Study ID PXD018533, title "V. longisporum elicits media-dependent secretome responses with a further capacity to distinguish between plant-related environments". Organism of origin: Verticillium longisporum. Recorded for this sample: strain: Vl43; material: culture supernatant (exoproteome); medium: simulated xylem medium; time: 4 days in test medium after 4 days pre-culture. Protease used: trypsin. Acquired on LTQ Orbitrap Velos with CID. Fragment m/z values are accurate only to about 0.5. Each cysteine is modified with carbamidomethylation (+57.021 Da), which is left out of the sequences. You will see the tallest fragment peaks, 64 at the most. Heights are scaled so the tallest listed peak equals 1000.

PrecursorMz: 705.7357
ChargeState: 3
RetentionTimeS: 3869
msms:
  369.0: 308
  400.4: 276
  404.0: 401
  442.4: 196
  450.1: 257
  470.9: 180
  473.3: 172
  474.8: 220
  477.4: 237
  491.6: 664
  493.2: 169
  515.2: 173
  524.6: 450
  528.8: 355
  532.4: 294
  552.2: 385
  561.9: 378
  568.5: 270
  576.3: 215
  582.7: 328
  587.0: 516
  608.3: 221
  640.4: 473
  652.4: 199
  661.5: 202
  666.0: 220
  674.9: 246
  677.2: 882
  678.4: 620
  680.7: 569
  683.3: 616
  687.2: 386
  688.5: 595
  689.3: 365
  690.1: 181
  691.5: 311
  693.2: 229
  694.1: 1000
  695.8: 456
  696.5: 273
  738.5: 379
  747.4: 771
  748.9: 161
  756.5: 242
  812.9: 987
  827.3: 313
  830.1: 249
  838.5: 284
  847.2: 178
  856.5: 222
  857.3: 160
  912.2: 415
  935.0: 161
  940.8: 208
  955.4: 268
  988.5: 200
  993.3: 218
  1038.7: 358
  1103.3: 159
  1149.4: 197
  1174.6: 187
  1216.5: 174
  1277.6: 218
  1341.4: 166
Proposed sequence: IGNVGVGGLLLGGGLSFLSTQR [60%]
Observed mass: 2114.185 Da
Marked peaks: y3 at 404.0 | y4-18 at 473.3 | y11^2+ at 561.9 | b14^2+ at 582.7 | y13-18^2+ at 666.0 | y13^2+ at 674.9 | b16^2+ at 683.3 | b17^2+ at 756.5 | b18^2+ at 812.9 | y7 at 838.5 | b19^2+ at 856.5 | b15 at 1277.6